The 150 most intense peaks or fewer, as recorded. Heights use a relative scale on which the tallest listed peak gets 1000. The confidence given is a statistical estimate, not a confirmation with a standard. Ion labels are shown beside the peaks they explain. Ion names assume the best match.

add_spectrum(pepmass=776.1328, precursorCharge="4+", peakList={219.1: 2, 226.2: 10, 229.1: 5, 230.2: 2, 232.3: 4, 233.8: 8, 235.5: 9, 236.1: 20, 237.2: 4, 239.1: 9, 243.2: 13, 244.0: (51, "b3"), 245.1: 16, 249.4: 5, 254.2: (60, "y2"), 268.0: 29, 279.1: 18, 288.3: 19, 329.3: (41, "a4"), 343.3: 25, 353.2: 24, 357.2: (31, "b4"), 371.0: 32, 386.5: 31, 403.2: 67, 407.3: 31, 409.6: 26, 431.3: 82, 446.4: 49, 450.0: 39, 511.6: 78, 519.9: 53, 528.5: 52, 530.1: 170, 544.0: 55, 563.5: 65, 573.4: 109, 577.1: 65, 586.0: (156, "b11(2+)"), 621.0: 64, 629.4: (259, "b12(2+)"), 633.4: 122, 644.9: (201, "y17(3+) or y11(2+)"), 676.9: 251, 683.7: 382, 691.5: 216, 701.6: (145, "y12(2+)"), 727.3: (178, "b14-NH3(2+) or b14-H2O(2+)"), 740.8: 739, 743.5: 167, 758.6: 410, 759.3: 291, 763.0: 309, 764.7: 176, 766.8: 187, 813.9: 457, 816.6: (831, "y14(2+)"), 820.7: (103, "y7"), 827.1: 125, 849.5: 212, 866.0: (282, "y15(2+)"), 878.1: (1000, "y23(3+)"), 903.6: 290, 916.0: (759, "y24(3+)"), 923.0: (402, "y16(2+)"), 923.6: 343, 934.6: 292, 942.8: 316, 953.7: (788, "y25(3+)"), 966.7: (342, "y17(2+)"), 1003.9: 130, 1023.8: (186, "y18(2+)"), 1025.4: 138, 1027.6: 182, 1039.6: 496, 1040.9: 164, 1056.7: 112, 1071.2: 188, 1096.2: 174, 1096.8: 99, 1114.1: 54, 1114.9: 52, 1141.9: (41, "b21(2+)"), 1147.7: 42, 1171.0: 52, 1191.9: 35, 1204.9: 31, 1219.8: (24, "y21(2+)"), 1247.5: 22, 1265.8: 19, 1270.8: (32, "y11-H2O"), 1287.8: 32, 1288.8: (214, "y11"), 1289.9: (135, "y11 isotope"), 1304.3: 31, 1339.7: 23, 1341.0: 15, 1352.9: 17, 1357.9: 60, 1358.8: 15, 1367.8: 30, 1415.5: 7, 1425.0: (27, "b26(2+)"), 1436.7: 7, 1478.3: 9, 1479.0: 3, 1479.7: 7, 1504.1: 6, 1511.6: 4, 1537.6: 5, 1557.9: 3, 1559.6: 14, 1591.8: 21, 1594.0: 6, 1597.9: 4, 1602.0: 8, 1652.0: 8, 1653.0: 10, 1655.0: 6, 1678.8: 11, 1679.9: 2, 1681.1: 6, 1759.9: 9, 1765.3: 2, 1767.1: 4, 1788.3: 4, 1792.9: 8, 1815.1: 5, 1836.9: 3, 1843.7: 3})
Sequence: DGAINK[Label:13C(6)15N(2)]GDYNNSNVDDLINQLNHTVDVK[Label:13C(6)15N(2)] [very strong]
PTMs: a heavy SILAC label on K6 and a heavy SILAC label on K28; Formula: C117[13C]12H205N35[15N]4O49; Calculated monoisotopic mass: 3100.5032 Da; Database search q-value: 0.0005; Protein: ABC transporter, substrate-binding protein (NWMN_0173, A0A0H3KDN6); Residues: 408-435; Residues whose order the peaks leave open: D1-A3, K6-G7, D8-N10, I18-L21, N22-D26, V27-K28

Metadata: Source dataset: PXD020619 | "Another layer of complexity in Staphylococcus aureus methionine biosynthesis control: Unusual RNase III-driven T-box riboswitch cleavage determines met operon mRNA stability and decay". The sample comes from Staphylococcus aureus subsp. aureus str. Newman. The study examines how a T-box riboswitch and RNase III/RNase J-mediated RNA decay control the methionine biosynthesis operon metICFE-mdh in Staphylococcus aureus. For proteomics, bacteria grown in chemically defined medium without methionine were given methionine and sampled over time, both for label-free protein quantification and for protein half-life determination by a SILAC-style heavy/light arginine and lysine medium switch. Cleavage enzyme: trypsin. Expect fragment mass errors of up to 0.5 m/z.